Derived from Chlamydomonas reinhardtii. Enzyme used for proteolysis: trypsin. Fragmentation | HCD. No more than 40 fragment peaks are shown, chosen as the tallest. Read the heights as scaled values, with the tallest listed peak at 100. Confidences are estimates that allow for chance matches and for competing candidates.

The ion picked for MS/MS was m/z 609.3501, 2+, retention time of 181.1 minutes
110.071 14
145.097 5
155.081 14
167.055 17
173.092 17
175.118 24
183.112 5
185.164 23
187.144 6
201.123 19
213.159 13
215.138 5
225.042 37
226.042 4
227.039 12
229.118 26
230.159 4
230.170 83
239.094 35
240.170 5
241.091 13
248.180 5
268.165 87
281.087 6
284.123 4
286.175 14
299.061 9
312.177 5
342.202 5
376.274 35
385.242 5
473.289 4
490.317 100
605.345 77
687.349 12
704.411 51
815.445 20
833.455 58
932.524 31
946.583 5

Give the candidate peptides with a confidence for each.
ATIVEVDNK(tmt)
Conf.: high, 99%

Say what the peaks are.
490.317 y2, 268.165 b3-H2O, 230.170 intact tag, 605.345 y3, 833.455 y5, 704.411 y4, 376.274 y1, 932.524 y6, 229.118 int(VE), 185.164 int(IV-CO), 815.445 y5-H2O, 201.123 int(VE-CO), 173.092 b2, 155.081 b2-H2O, 286.175 b3, 213.159 int(IV), 187.144 int(TI-CO), 145.097 a2, 342.202 int(IVE), 215.138 int(TI), 385.242 b4, 473.289 y2-NH3

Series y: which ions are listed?
y1, y2, y3, y4, y5 and y6.

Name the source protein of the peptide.
Kinesin-like protein (FLA8, A7LGV1), residues 27 to 35; it is shared, with other genes numbering 2.

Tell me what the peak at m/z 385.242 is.
That peak, m/z 385.242, is b4: the first 4 residues (ATIV), charge 1+.